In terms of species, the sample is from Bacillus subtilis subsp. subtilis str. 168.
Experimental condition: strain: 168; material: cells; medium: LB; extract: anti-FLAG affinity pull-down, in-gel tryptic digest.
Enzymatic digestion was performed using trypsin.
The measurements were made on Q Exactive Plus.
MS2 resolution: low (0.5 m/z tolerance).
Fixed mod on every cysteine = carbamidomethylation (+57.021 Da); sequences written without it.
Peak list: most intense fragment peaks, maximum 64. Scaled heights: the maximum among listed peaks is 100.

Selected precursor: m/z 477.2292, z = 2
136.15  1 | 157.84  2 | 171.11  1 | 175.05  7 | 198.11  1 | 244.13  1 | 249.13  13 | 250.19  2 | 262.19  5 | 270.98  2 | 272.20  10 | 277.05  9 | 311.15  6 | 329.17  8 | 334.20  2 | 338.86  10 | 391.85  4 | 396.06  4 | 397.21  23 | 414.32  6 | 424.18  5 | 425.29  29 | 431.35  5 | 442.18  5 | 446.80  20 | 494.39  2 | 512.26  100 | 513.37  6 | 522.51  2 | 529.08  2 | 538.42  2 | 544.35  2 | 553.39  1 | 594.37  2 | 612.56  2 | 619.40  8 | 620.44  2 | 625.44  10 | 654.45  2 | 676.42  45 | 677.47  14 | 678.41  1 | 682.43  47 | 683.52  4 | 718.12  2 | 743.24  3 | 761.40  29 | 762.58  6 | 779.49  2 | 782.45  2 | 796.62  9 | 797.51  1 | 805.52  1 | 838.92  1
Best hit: (+26.02)-MNGLSYSR
Confidence: leaning
Neutral mass: 952.444 Da
Explained peaks: 136.15 = imm. Y; 175.05 = y1; 262.19 = y2; 272.20 = b2; 311.15 = b3-18; 329.17 = b3; 414.32 = a4; 424.18 = b4-18; 425.29 = y3; 442.18 = b4; 494.39 = y4-18; 512.26 = y4; 513.37 = y4 iso1; 625.44 = y5; 682.43 = y6; 683.52 = y6 iso1; 761.40 = b7-18; 762.58 = b7-18 iso1; 796.62 = y7; 797.51 = y7 iso1